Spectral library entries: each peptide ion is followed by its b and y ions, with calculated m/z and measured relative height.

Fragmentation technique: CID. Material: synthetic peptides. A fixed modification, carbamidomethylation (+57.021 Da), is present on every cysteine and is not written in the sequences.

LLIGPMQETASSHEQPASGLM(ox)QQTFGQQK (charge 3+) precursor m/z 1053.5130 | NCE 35
<pre>
1410.140 (1.000) = y26++
768.877 (0.524) = y14++
1381.629 (0.500) = y25++
1139.032 (0.199) = y21++
1009.473 (0.188) = y18++
1203.553 (0.163) = y22++
1267.582 (0.135) = y23++
1536.748 (0.130) = y14
708.367 (0.120) = y6
1622.784 (0.105) = b15
1378.655 (0.104) = b26++
1281.626 (0.101) = y11
939.457 (0.101) = b18++
1024.510 (0.100) = b20++
964.485 (0.095) = y8
1368.658 (0.090) = y12
1111.520 (0.089) = y9
1088.508 (0.089) = y20++
895.941 (0.083) = b17++
967.967 (0.082) = b19++
460.251 (0.081) = y4
684.832 (0.075) = y12++
882.475 (0.073) = b8
811.896 (0.070) = b15++
836.426 (0.070) = y7
607.320 (0.066) = y5
1350.144 (0.059) = b25++
1226.086 (0.057) = b23++
1228.624 (0.050) = b12
983.523 (0.050) = b9
897.428 (0.049) = y16++
1141.592 (0.047) = b11
1439.695 (0.045) = y13
860.422 (0.043) = b16++
753.433 (0.039) = b7
832.907 (0.036) = y15++
1276.610 (0.036) = b24++
641.316 (0.035) = y11++
625.374 (0.035) = b6
1224.604 (0.033) = y10
397.281 (0.031) = b4
340.259 (0.030) = b3
1365.683 (0.029) = b13
1494.726 (0.028) = b14
1162.057 (0.027) = b22++
1664.806 (0.020) = y15
556.264 (0.019) = y9++
1442.684 (0.018) = b27++
612.806 (0.017) = y10++
1790.874 (0.016) = b17
1098.027 (0.015) = b21++
683.345 (0.011) = b13++
403.230 (0.011) = y3
1930.908 (0.010) = y17
1793.849 (0.009) = y16
720.351 (0.009) = y13++
494.334 (0.007) = b5
1719.837 (0.005) = b16
1877.906 (0.004) = b18
</pre>

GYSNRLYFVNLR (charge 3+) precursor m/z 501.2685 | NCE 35
<pre>
641.357 (1.000) = y10++
648.383 (0.722) = y5
427.711 (0.453) = b7++
402.246 (0.382) = y3
324.695 (0.250) = y5++
550.780 (0.237) = b9++
811.446 (0.176) = y6
854.416 (0.149) = b7
346.180 (0.126) = b6++
406.227 (0.118) = y6++
422.167 (0.110) = b4
221.092 (0.105) = b2
691.352 (0.088) = b6
578.268 (0.081) = b5
597.841 (0.076) = y9++
251.161 (0.058) = y4++
288.203 (0.051) = y2
175.119 (0.031) = y1
501.246 (0.030) = b8++
501.314 (0.030) = y4
1001.484 (0.030) = b8
308.124 (0.023) = b3
540.819 (0.022) = y8++
664.343 (0.017) = b11++
607.801 (0.016) = b10++
289.638 (0.015) = b5++
924.530 (0.004) = y7
201.627 (0.002) = y3++
1100.552 (0.002) = b9
</pre>

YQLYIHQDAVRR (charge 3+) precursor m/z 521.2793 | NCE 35
<pre>
635.854 (1.000) = y10++
579.312 (0.273) = y9++
292.129 (0.129) = b2
699.884 (0.074) = y11++
497.781 (0.071) = y8++
405.213 (0.032) = b3
501.326 (0.028) = y4
251.166 (0.025) = y4++
175.119 (0.017) = y1
681.361 (0.016) = b5
372.709 (0.009) = y6++
568.277 (0.007) = b4
616.309 (0.007) = b10++
616.353 (0.007) = y5
430.288 (0.006) = y3
1061.505 (0.004) = b8
818.420 (0.003) = b6
308.680 (0.003) = y5++
531.256 (0.002) = b8++
331.220 (0.002) = y2
744.411 (0.002) = y6
166.114 (0.002) = y2++
946.478 (0.001) = b7
</pre>

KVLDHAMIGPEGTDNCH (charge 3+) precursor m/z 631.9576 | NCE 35
<pre>
869.898 (1.000) = b16++
596.313 (0.969) = b11++
465.175 (0.854) = y8++
883.385 (0.842) = y16++
493.685 (0.629) = y9++
986.363 (0.628) = y9
454.755 (0.566) = b8++
908.502 (0.558) = b8
550.227 (0.502) = y10++
703.246 (0.481) = y6
483.265 (0.469) = b9++
929.342 (0.424) = y8
965.524 (0.413) = b9
795.418 (0.305) = b7
398.213 (0.302) = b7++
615.748 (0.291) = y11++
833.851 (0.248) = y15++
531.792 (0.217) = b10++
456.282 (0.213) = b4
593.341 (0.184) = b5
646.225 (0.182) = y5
430.150 (0.167) = y3
664.378 (0.155) = b6
1099.447 (0.140) = y10
777.309 (0.136) = y14++
316.107 (0.119) = y2
832.289 (0.116) = y7
624.824 (0.099) = b12++
332.692 (0.098) = b6++
675.348 (0.097) = b13++
416.648 (0.082) = y7++
732.861 (0.067) = b14++
341.255 (0.046) = b3
297.174 (0.040) = b5++
323.616 (0.029) = y5++
352.127 (0.029) = y6++
273.092 (0.022) = y4++
1062.576 (0.020) = b10
228.171 (0.019) = b2
1230.488 (0.017) = y11
1248.641 (0.011) = b12
</pre>

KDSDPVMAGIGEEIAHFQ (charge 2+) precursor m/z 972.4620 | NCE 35
<pre>
899.427 (1.000) = b17++
1498.736 (0.860) = y14
825.893 (0.761) = b16++
930.432 (0.531) = y8
446.188 (0.438) = b4
1100.537 (0.383) = y10
1171.574 (0.352) = y11
844.387 (0.333) = b8
1014.492 (0.293) = b10
1302.615 (0.292) = y12
1513.720 (0.269) = b15
773.350 (0.217) = b7
642.309 (0.173) = b6
901.408 (0.154) = b9
908.415 (0.151) = y17++
1442.683 (0.141) = b14
807.385 (0.122) = y15++
744.367 (0.115) = y6
431.204 (0.114) = y3
1200.557 (0.112) = b12
502.241 (0.106) = y4
1043.516 (0.104) = y9
1329.599 (0.097) = b13
873.410 (0.097) = y7
615.325 (0.096) = y5
1650.779 (0.062) = b16
1071.514 (0.054) = b11
850.901 (0.052) = y16++
1700.795 (0.049) = y16
757.364 (0.047) = b15++
749.872 (0.044) = y14++
1401.683 (0.030) = y13
1797.848 (0.028) = b17
665.303 (0.026) = b13++
294.145 (0.026) = y2
451.208 (0.026) = b9++
1613.763 (0.024) = y15
721.845 (0.023) = b14++
1815.822 (0.021) = y17
543.241 (0.019) = b5
586.291 (0.016) = y11++
651.811 (0.014) = y12++
536.261 (0.014) = b11++
331.161 (0.012) = b3
522.261 (0.010) = y9++
701.345 (0.008) = y13++
</pre>

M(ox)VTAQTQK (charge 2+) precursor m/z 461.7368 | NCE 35
<pre>
676.362 (1.000) = y6
247.111 (0.285) = b2
575.315 (0.234) = y5
376.219 (0.175) = y3
348.159 (0.157) = b3
504.278 (0.064) = y4
147.113 (0.061) = y1
547.254 (0.061) = b5
776.361 (0.059) = b7
419.196 (0.057) = b4
275.171 (0.048) = y2
775.431 (0.038) = y7
338.685 (0.036) = y6++
388.219 (0.031) = y7++
648.302 (0.030) = b6
288.161 (0.017) = y5++
</pre>

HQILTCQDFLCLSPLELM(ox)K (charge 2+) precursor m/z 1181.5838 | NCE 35
<pre>
1616.756 (1.000) = b13
1106.558 (0.945) = y9
1529.724 (0.934) = b12
746.412 (0.793) = y6
1256.609 (0.791) = b10
996.457 (0.685) = b8
833.444 (0.665) = y7
1366.711 (0.634) = y11
1983.959 (0.337) = y16
1143.525 (0.322) = b9
1870.875 (0.321) = y15
1416.640 (0.320) = b11
946.528 (0.295) = y8
1769.827 (0.282) = y14
1219.642 (0.280) = y10
1481.738 (0.257) = y12
1955.935 (0.254) = b16
1113.054 (0.240) = y18++
881.430 (0.215) = b7
1826.893 (0.213) = b15
978.471 (0.173) = b16++
1108.531 (0.159) = b18++
492.293 (0.158) = b4
536.275 (0.144) = y4
753.371 (0.142) = b6
1609.796 (0.130) = y13
379.209 (0.125) = b3
407.232 (0.118) = y3
1035.013 (0.093) = b17++
593.341 (0.077) = b5
808.882 (0.069) = b13++
992.483 (0.057) = y16++
1049.025 (0.051) = y17++
885.417 (0.041) = y14++
913.950 (0.034) = b15++
857.408 (0.030) = b14++
765.366 (0.029) = b12++
741.373 (0.027) = y12++
572.266 (0.027) = b9++
649.359 (0.025) = y5
1713.809 (0.018) = b14
805.402 (0.013) = y13++
</pre>

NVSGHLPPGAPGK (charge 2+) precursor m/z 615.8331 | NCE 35
<pre>
623.351 (1.000) = y7
608.315 (0.993) = b6
930.479 (0.838) = b10
930.516 (0.838) = y10
301.151 (0.470) = b3
301.187 (0.470) = y3
509.277 (0.416) = y11++
495.231 (0.412) = b5
1017.548 (0.332) = y11
736.435 (0.312) = y8
526.298 (0.185) = y6
705.368 (0.105) = b7
873.494 (0.097) = y9
429.246 (0.093) = y5
465.743 (0.093) = b10++
465.761 (0.093) = y10++
1084.553 (0.088) = b12
542.780 (0.070) = b12++
437.251 (0.069) = y9++
802.421 (0.068) = b8
214.119 (0.064) = b2
859.442 (0.049) = b9
430.225 (0.048) = b9++
372.224 (0.040) = y4
1027.532 (0.035) = b11
204.134 (0.033) = y2
514.270 (0.029) = b11++
358.172 (0.016) = b4
353.188 (0.013) = b7++
312.179 (0.010) = y7++
1116.616 (0.003) = y12
</pre>

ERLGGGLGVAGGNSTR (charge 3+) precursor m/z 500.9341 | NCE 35
<pre>
455.759 (1.000) = b10++
456.257 (1.000) = b4
591.284 (0.689) = y6
420.240 (0.518) = b9++
484.270 (0.357) = b11++
662.322 (0.328) = y7
331.664 (0.219) = y7++
534.263 (0.179) = y5
494.762 (0.153) = y11++
839.473 (0.110) = b9
477.242 (0.109) = y4
613.318 (0.060) = b14++
740.405 (0.060) = b8
409.709 (0.050) = y9++
512.780 (0.048) = b12++
513.278 (0.048) = b5
399.235 (0.044) = b3
363.199 (0.040) = y3
381.199 (0.036) = y8++
683.383 (0.033) = b7
276.167 (0.032) = y2
569.802 (0.030) = b13++
686.376 (0.023) = y15++
370.706 (0.021) = b8++
296.146 (0.018) = y6++
570.299 (0.018) = b6
175.119 (0.013) = y1
342.195 (0.012) = b7++
608.326 (0.010) = y14++
551.784 (0.010) = y13++
910.510 (0.008) = b10
286.151 (0.006) = b2
761.390 (0.006) = y8
818.411 (0.006) = y9
523.273 (0.005) = y12++
239.124 (0.004) = y4++
257.143 (0.004) = b5++
1024.553 (0.003) = b12
988.517 (0.002) = y11
200.121 (0.002) = b3++
182.103 (0.001) = y3++
967.532 (0.001) = b11
</pre>

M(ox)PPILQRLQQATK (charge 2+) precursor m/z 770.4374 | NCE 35
<pre>
648.393 (1.000) = y11++
697.385 (0.784) = b12++
646.861 (0.625) = b11++
1295.779 (0.544) = y11
688.399 (0.515) = y6
696.375 (0.510) = b6
696.920 (0.510) = y12++
1093.619 (0.438) = b9
965.560 (0.278) = b8
611.342 (0.273) = b10++
972.559 (0.272) = y8
1393.762 (0.258) = b12
1221.677 (0.256) = b10
575.315 (0.255) = y5
1085.643 (0.244) = y9
568.316 (0.235) = b5
1292.714 (0.230) = b11
844.500 (0.219) = y7
455.232 (0.211) = b4
319.198 (0.207) = y3
483.284 (0.193) = b8++
852.476 (0.187) = b7
447.256 (0.172) = y4
1392.832 (0.156) = y12
543.325 (0.148) = y9++
245.095 (0.139) = b2
342.148 (0.118) = b3
1198.727 (0.115) = y10
248.160 (0.114) = y2
547.313 (0.049) = b9++
486.783 (0.043) = y8++
</pre>

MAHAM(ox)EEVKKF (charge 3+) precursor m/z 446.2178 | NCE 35
<pre>
567.784 (1.000) = y9++
603.303 (0.484) = y10++
499.255 (0.414) = y8++
411.181 (0.168) = b4
521.345 (0.150) = y4
261.176 (0.145) = y4++
166.086 (0.123) = y1
586.284 (0.107) = b10++
325.697 (0.091) = y5++
340.144 (0.087) = b3
422.276 (0.082) = y3
687.259 (0.080) = b6
203.085 (0.080) = b2
294.181 (0.071) = y2
816.302 (0.066) = b7
558.216 (0.054) = b5
344.133 (0.041) = b6++
522.236 (0.037) = b9++
279.612 (0.036) = b5++
463.736 (0.031) = y7++
915.370 (0.019) = b8
650.387 (0.019) = y5
779.430 (0.016) = y6
1043.465 (0.007) = b9
926.465 (0.006) = y7
997.502 (0.004) = y8
147.594 (0.003) = y2++
206.094 (0.002) = b4++
</pre>

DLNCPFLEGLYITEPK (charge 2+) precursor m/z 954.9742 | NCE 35
<pre>
1406.757 (1.000) = y12
920.509 (0.674) = y8
1049.551 (0.481) = y9
783.897 (0.408) = y13++
840.919 (0.346) = y14++
750.403 (0.291) = y6
989.440 (0.213) = b8
503.192 (0.211) = b4
1162.635 (0.178) = y10
860.397 (0.155) = b7
587.340 (0.151) = y5
474.256 (0.141) = y4
1435.693 (0.130) = b12
1665.783 (0.130) = b14
1159.545 (0.115) = b10
1536.740 (0.096) = b13
1322.609 (0.093) = b11
1566.787 (0.082) = y13
863.487 (0.077) = y7
1309.704 (0.073) = y11
747.313 (0.051) = b6
373.208 (0.051) = y3
343.161 (0.035) = b3
897.461 (0.032) = y15++
1046.461 (0.023) = b9
600.245 (0.011) = b5
655.356 (0.008) = y11++
1680.830 (0.006) = y14
581.821 (0.002) = y10++
525.279 (0.001) = y9++
1793.914 (0.001) = y15
1762.836 (0.001) = b15
</pre>

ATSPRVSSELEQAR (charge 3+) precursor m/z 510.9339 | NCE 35
<pre>
679.855 (1.000) = y12++
636.339 (0.280) = y11++
503.257 (0.198) = y4
374.215 (0.091) = y3
616.341 (0.089) = y5
579.293 (0.075) = b11++
308.674 (0.073) = y5++
458.230 (0.063) = b9++
173.092 (0.051) = b2
915.453 (0.041) = b9
643.323 (0.038) = b12++
246.156 (0.028) = y2
678.841 (0.022) = b13++
730.379 (0.021) = y13++
416.712 (0.020) = y7++
745.384 (0.019) = y6
699.378 (0.017) = b7
175.119 (0.013) = y1
587.812 (0.012) = y10++
460.228 (0.011) = y8++
252.132 (0.011) = y4++
832.416 (0.010) = y7
786.410 (0.008) = b8
373.196 (0.008) = y6++
1028.537 (0.007) = b10
612.346 (0.007) = b6
357.177 (0.006) = b4
350.193 (0.004) = b7++
260.124 (0.004) = b3
187.611 (0.002) = y3++
393.709 (0.002) = b8++
919.448 (0.002) = y8
1157.580 (0.002) = b11
514.772 (0.001) = b10++
257.143 (0.001) = b5++
1174.617 (0.001) = y10
306.677 (0.001) = b6++
1018.516 (0.001) = y9
</pre>

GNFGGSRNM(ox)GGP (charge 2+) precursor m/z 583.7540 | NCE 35
<pre>
498.222 (1.000) = y10++
526.222 (0.998) = b11++
848.368 (0.615) = y9
1051.437 (0.415) = b11
791.346 (0.306) = y8
937.394 (0.219) = b9
734.325 (0.154) = y7
994.416 (0.144) = b10
647.293 (0.134) = y6
676.316 (0.131) = b7
995.436 (0.112) = y10
790.359 (0.100) = b8
319.140 (0.096) = b3
491.192 (0.085) = y5
376.162 (0.067) = b4
230.114 (0.067) = y3
424.688 (0.066) = y9++
377.149 (0.056) = y4
433.183 (0.046) = b5
173.092 (0.029) = y2
555.243 (0.027) = y11++
172.072 (0.026) = b2
520.215 (0.024) = b6
396.177 (0.024) = y8++
469.201 (0.020) = b9++
338.662 (0.003) = b7++
</pre>